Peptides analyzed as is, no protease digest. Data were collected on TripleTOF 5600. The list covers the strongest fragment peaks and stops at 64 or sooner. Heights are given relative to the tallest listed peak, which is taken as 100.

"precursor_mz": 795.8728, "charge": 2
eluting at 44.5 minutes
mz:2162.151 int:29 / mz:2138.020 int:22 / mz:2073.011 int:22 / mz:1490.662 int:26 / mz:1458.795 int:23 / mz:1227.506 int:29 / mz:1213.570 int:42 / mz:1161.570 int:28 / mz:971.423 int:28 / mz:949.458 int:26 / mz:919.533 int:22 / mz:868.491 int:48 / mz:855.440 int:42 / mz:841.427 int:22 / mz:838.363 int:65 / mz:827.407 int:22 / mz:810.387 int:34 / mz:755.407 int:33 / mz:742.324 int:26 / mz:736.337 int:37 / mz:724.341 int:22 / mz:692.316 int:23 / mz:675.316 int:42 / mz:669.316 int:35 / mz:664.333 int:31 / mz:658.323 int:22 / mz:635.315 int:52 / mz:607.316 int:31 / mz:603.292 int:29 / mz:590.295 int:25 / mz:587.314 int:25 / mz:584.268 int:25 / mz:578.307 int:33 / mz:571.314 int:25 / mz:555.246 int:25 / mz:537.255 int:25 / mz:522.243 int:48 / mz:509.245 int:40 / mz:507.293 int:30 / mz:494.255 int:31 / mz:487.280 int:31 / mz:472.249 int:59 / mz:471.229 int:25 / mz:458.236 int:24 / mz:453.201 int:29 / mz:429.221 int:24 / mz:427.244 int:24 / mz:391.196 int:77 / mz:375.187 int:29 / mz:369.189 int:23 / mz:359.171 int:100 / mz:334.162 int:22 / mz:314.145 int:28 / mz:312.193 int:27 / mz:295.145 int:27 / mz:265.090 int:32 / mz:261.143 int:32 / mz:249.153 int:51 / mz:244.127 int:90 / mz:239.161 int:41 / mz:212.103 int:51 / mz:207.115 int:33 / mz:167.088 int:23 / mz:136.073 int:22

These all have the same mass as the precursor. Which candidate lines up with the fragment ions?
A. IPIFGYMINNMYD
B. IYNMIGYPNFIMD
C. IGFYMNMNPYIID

B
Match counts for b and y ions: 0 for A, 8 for B and 1 for C.

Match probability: 99%
Assignments: int(NMI) at 359.171, b(3) at 391.196, b(7)-NH3 at 838.363, int(PNFI) at 472.249, b(5) at 635.315, a(2) at 249.153, b(4) at 522.243, b(7) at 855.440, b(10) at 1213.570, b(6)-NH3 at 675.316, y(6) at 736.337, y(2) at 265.090, int(PNFIM) at 603.292, b(6) at 692.316, immonium Y at 136.073, a(7) at 827.407